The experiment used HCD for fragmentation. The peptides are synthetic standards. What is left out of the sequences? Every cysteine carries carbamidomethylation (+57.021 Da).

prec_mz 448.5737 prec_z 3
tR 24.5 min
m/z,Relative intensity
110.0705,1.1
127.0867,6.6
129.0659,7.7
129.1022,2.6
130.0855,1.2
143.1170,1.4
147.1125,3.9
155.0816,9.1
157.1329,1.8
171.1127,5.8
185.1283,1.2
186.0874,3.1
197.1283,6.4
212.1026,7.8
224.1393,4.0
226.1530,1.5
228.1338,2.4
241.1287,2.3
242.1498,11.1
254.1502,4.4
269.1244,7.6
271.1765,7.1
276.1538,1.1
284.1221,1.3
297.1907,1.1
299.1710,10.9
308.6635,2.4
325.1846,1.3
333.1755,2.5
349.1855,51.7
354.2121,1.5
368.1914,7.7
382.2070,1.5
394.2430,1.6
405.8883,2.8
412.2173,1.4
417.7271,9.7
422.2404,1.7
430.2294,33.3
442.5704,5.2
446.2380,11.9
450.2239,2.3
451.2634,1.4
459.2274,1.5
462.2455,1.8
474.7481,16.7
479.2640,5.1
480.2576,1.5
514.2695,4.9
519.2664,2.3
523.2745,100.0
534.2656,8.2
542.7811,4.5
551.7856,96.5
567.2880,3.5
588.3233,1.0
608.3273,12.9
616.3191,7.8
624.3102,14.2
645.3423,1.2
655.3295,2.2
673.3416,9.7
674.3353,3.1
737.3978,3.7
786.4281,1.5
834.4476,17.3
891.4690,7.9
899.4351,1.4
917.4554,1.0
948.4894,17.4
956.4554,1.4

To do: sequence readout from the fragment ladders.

The precursor's neutral mass is 1342.699 Da, given m/z 448.5737 and charge 3+.

y ions in order from the C-terminus, measured from water plus a proton (19.018):
y1 147.1125: +128.0947 = K
y2 276.1538: +129.0413 = E
y3 333.1755: +57.0217 = G
y4 430.2294: +97.0539 = P
y5 567.2880: +137.0586 = H
y6 624.3102: +57.0222 = G
y7 737.3978: +113.0876 = L/I
y8 834.4476: +97.0498 = P
y9 891.4690: +57.0214 = G
y10 948.4894: +57.0204 = G
Delta mass, final y ion to intact peptide (MH+): 395.22 = a gap of unknown composition

b series (read from the N-terminus; start 1.007, a proton):
b(n) 129.0659: +128.0586 = a gap that fits Q, or A + G (order open)
b(n) 242.1498: +113.0839 = L/I
b(n) 299.1710: +57.0212 = G

From b 299.1710, y 948.4894 and the neutral mass: 97.05 = P

Putting the steps together: {128.0586}LGPGGPLGHPGEK. This is not a full sequence. Leu and Ile weigh the same, so both are written L.

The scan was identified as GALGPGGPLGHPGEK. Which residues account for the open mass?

The gap of 128.0586 is GA, calculated 128.059.
Calculated mass 1342.699 Da; observed 1342.699 Da.

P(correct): 99%
Annotated peaks:
imm. H	110.07
internal-GP-CO	127.09
b2	129.07
y1-H2O	129.10
y1-NH3	130.09
internal-LG-CO	143.12
y1	147.11
internal-GP	155.08
internal-AL-CO	157.13
internal-LG	171.11
internal-AL	185.13
internal-GPG	212.10
b3-H2O	224.14
b3	242.15
internal-GPGG	269.12
a4	271.18
y2	276.15
internal-PGE	284.12
b4	299.17
internal-LGPG	325.18
y3	333.18
y12+++	368.19
y13+++	405.89
y4-H2O	412.22
y8++	417.73
internal-PGGPL	422.24
y4	430.23
parent-H2O+++	442.57
y9++	446.24
y10++	474.75
internal-PGGPLG	479.26
y11-H2O++	514.27
y11++	523.27
y12-H2O++	542.78
y12++	551.79
y5	567.29
y13++	608.33
y6	624.31
y7	737.40
y8	834.45
y9	891.47
y10	948.49